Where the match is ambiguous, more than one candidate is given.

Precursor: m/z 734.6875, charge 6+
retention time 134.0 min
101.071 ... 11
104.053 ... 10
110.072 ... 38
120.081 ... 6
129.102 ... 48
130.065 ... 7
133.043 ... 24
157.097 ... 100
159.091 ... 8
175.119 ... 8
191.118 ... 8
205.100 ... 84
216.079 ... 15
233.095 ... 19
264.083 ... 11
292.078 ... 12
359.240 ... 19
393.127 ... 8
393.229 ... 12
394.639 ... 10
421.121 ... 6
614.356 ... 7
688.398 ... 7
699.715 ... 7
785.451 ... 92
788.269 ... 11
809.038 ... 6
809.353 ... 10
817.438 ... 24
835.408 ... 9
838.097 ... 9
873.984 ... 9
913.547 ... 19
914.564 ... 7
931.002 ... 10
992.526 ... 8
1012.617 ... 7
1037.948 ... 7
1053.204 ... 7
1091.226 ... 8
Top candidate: TMC[Carbamidomethyl]METEHILSDGSSVLHYDVHNLYGWSQVKPTLDALR (confidence 90%)
Modifications: carbamidomethylation on C3
Formula: C192H296N52O61S3
Monoisotopic mass: 4402.0821 Da
Bond coverage: 15 of 37
Source protein: Sucrase-isomaltase, intestinal (Sis, F8VQM5)
Neutral mass: 4402.081 Da
Peak annotations: 101.07 immonium Q | 104.05 immonium M | 110.07 immonium H | 133.04 immonium C(cam) | 159.09 immonium W | 175.12 y(1) | 205.10 a(2) | 233.10 b(2) | 264.08 internal-MC[Carbamidomethyl]-CO | 292.08 internal-MC[Carbamidomethyl] | 359.24 y(3) | 393.13 b(3) | 393.23 y(7)^2 | 421.12 internal-C[Carbamidomethyl]ME | 614.36 y(11)^2 | 688.40 y(6) | 699.72 y(18)^3 | 785.45 y(7) | 817.44 y(14)^2 | 838.10 y(21)^3 | 873.98 y(15)^2 | 913.55 y(8) | 931.00 y(16)^2 | 1012.62 y(9) | 1053.20 y(28)^3

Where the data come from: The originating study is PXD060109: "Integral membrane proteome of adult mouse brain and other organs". The analysed material came from Mus musculus. Conditions of this sample: genotype: wild type; material: intestine; extract: integral membrane fraction (carbonate-extracted); time: adult. Digestion enzyme: trypsin.